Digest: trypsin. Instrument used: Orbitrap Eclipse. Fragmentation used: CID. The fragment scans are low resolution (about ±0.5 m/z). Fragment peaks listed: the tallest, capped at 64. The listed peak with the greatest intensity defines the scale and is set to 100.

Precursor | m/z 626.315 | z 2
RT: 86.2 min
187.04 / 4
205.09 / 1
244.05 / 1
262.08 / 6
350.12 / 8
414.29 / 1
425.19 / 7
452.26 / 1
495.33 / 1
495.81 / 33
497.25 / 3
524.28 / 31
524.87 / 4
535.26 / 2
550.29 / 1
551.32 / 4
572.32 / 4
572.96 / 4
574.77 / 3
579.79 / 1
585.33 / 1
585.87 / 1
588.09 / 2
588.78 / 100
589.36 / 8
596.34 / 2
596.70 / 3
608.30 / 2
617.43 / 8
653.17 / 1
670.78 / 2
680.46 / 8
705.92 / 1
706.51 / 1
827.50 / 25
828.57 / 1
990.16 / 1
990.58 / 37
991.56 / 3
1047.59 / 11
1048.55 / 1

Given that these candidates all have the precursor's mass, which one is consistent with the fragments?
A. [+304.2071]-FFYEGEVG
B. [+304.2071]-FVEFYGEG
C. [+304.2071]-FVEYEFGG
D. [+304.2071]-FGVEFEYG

Answer B: [+304.2071]-FVEFYGEG.

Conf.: 0.99
Matched peaks:
205.09,y2
262.08,y3
425.19,y4
572.32,y5
551.32,b2
680.46,b3
827.50,b4
990.58,b5
1047.59,b6
187.04,y2-H2O
617.43,p-H2O 2+
828.57,b4 M+1
991.56,b5 M+1
1048.55,b6 M+1